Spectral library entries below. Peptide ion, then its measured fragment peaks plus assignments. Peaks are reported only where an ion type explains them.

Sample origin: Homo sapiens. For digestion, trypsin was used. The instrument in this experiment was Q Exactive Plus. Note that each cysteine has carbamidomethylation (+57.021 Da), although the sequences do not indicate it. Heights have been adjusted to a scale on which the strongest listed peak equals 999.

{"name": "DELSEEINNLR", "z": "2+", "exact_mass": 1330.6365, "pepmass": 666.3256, "mz": [173.128, 175.118, 183.112, 201.123, 217.080, 241.080, 245.076, 259.091, 288.201, 330.165, 340.148, 346.121, 358.160, 402.244, 427.179, 516.286, 629.370, 758.413, 887.454, 956.470, 974.485, 1087.570], "relInt": [21, 112, 27, 53, 467, 13, 757, 17, 61, 18, 21, 30, 78, 54, 29, 250, 273, 462, 430, 74, 999, 188], "ion": ["LS-CO internal", "y1", "LS-H2O internal", "LS internal", "a2", "EE-H2O internal", "b2", "EE internal", "y2", "a3", "b3-H2O", "SEE internal", "b3", "y3", "b4-H2O", "y4", "y5", "y6", "y7", "y8-H2O", "y8", "y9"]}
Assignment confidence: 99%

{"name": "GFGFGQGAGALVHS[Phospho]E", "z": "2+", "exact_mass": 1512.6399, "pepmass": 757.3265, "mz": [120.081, 177.102, 186.087, 205.096, 237.134, 243.107, 262.117, 315.056, 354.139, 390.174, 452.116, 453.207, 551.183, 576.259, 694.348, 792.327, 822.407, 920.384, 1007.484], "relInt": [895, 818, 41, 518, 164, 38, 648, 43, 808, 43, 999, 193, 329, 69, 278, 354, 479, 314, 273], "ion": ["imm F", "a2", "GQ internal", "b2", "VH internal", "GQG internal", "b3", "y2", "y3-H3PO4", "GFGQ internal", "y3", "y4-H3PO4", "y4", "b6-H2O", "y7-H3PO4", "y7", "y9-H3PO4", "y9", "y11-H3PO4"]}
Assignment confidence: 99%